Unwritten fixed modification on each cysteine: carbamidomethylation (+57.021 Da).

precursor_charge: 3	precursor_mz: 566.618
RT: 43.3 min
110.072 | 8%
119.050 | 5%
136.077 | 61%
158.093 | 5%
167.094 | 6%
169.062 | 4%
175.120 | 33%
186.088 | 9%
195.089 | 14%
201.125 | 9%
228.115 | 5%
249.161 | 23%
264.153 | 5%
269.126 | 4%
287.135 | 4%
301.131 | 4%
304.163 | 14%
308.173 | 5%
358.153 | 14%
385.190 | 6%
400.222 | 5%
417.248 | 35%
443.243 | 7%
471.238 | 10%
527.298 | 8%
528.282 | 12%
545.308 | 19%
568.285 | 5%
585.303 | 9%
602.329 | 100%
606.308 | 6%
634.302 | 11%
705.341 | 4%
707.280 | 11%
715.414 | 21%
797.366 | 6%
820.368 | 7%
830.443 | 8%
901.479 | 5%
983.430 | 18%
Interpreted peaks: y1 +R = 175.120 | y2 +E = 304.163 | y3 +L = 417.248 | y4 +Q = 545.308 | y5 +G = 602.329 | y6 +L = 715.414 | y7 +D = 830.443 | y8 +A = 901.479 | b4 = 471.238 | b5 +Y = 634.302 | b6 +Y = 797.366 | b8 +AD = 983.430 | y1-NH3 = 158.093 | y2-NH3 = 287.135 | y3-NH3 = 400.222 | y4-H2O = 527.298 | y4-NH3 = 528.282 | y4-H2O++ = 264.153 | y5-NH3 = 585.303 | a2 = 249.161 | a4 = 443.243 | a5 = 606.308 | internal-GH-CO = 167.094 | internal-GQ = 186.088 | internal-GH = 195.089 | internal-HY = 301.131 | internal-LGH = 308.173 | internal-GHY = 358.153 | immonium H = 110.072 | immonium Y = 136.077
Possible peptides:
- YLGHYYADLGQLER [confident, 99%]
Mods: none; Calculated monoisotopic mass: 1696.8209 Da; From protein: Amine oxidase [copper-containing] 2 (AOC2, O75106); Taxon: Homo sapiens; Neutral mass: 1696.832 Da

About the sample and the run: The sample originates from Homo sapiens. Fragmentation method: HCD.